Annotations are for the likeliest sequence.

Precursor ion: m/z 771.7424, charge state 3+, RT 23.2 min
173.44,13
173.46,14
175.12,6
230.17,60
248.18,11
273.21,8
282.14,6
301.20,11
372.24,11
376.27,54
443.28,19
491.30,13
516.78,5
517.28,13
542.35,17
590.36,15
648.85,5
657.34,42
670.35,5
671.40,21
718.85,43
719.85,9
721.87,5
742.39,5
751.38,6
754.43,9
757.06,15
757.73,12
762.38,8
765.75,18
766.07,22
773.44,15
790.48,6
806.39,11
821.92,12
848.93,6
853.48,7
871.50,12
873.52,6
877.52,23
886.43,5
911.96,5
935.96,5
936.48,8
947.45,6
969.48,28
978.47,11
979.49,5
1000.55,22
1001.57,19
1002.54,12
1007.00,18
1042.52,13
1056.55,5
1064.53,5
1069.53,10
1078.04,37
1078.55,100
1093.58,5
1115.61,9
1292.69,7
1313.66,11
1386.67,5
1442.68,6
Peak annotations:
- 230.17: tag ion
- 376.27: y1
- 657.34: y10 2+
- 877.52: y6
- 766.07: prec-NH3 3+
- 1000.55: b8
- 671.40: b5
- 443.28: b3
- 1007.00: y17 2+
- 765.75: prec-H2O 3+
- 542.35: b4
- 590.36: y3
- 491.30: y2
- 871.50: b7
- 821.92: y13 2+
- 1313.66: y10
- 372.24: b2
- 301.20: b1
- 754.43: b6-H2O
- 762.38: y12-H2O 2+
- 273.21: a1
- 853.48: b7-H2O
- 790.48: y5
- 721.87: y11 2+
- 935.96: y15 2+
- 886.43: y14 2+
Putative IDs:
1. [TMT6plex]-AAAVETVEPTTDSSIVDK[TMT6plex] with a sodium ion in place of a proton (+21.982 Da); the site is not settled (very likely, 90%)

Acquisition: Derived from Arabidopsis thaliana. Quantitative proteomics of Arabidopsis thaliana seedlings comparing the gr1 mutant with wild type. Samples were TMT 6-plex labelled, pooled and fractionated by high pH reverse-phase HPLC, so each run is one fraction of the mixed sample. Sample conditions: material: seedling. The proteins were cleaved with trypsin. Instrument: Q Exactive, HCD.